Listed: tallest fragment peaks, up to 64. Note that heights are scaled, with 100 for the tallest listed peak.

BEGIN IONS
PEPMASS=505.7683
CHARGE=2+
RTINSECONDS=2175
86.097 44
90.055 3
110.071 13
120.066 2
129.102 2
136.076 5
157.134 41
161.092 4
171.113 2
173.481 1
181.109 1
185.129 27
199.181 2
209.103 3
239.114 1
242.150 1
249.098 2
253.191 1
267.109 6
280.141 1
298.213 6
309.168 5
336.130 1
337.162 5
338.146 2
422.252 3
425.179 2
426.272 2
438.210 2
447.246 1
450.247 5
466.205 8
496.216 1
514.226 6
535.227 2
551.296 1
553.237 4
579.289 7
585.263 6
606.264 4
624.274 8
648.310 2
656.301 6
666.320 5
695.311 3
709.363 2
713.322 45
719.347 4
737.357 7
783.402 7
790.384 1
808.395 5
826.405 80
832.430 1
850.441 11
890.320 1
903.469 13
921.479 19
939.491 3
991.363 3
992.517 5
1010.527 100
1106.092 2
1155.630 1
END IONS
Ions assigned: 90.055 = y1 +A | 161.092 = y2 +A | 514.226 = y5 +HES | 585.263 = y6 +A | 656.301 = y7 +A | 713.322 = y8 +G | 826.405 = y9 +L | 939.491 = y10 +L | 185.129 = b2 +AL | 298.213 = b3 +L | 426.272 = b5 +GA | 850.441 = b9 | 921.479 = b10 +A | 496.216 = y5-18 | 695.311 = y8-18 | 808.395 = y9-18 | 832.430 = b9-18 | 903.469 = b10-18 | 157.134 = a2 | 1010.527 = parent | 171.113 = LG internal | 181.109 = AH-28 internal | 209.103 = AH internal | 239.114 = HE-28 internal | 242.150 = LGA internal | 249.098 = HE-18 internal | 267.109 = HE internal | 280.141 = AAH internal | 337.162 = GAAH internal | 338.146 = AHE internal | 425.179 = AHES internal | 86.097 = immonium L/I | 110.071 = immonium H
Sequence: ALLGAAHESAA
Estimated probability: 99%
Other contenders: none in contention
PTMs: none
Formula: C43H71N13O15
Precursor error: +2.8 ppm
Matched intensity: 82%
Bond coverage: 8 of 10
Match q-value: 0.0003
Source protein: Porimin (TMEM123, Q8N131)
Species: Homo sapiens

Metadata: The biological source of the sample is Homo sapiens. The sample: run type: fraction series; strain: SK-N-MC expressing HLA-A*02:01; material: cells; health: Ewing sarcoma; treatment: untreated; extract: HLA class I peptides (bb7.2 immunoprecipitation); fraction: 3. The peptides were analyzed without enzymatic digestion. The instrument in this experiment was Orbitrap Fusion.